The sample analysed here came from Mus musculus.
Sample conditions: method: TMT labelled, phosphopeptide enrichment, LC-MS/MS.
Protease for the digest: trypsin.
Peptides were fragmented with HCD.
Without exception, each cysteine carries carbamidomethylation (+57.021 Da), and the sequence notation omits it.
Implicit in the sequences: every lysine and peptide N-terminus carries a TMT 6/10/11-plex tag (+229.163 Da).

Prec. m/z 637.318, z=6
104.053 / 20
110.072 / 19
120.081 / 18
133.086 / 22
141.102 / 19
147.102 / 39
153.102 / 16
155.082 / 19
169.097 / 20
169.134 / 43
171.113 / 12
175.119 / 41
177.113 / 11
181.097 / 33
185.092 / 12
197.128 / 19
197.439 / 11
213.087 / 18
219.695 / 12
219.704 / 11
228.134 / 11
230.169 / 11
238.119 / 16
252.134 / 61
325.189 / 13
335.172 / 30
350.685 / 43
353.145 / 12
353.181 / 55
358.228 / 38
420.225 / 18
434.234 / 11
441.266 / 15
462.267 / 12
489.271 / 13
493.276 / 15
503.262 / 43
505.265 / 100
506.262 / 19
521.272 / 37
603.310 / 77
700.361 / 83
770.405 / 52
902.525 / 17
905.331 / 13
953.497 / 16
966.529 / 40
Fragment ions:
  175.119 y1
  506.262 y4
  603.310 y5
  700.361 y6
  350.685 y6^2+
  358.228 b2
  505.265 b3
  770.405 b6
  966.529 b8
  953.497 y9-H2O
  441.266 b3-CH4SO
  902.525 b8-CH4SO
  141.102 internal PA-CO
  155.082 internal PG
  169.097 internal PA
  169.134 internal PV-CO
  171.113 internal LG
  185.092 internal PD-CO
  197.128 internal PV
  213.087 internal PD
  252.134 internal PPG
  420.225 internal PAPPG
  521.272 internal PPGPAT
  104.053 imm M
  230.169 intact tag
Best hit: GAM[+15.9949]PPAPVPPGT[+79.9663]PAPPGPATM[+15.9949]MPDGTLGLTPPTTER
How sure: long shot
Lower-ranked matches: GAM[+15.9949]PPAPVPPGTPAPPGPATM[+15.9949]MPDGTLGLT[+79.9663]PPTTER (long shot); GAM[+15.9949]PPAPVPPGTPAPPGPATM[+15.9949]MPDGT[+79.9663]LGLTPPTTER (long shot)
These differ only in where the modification sits.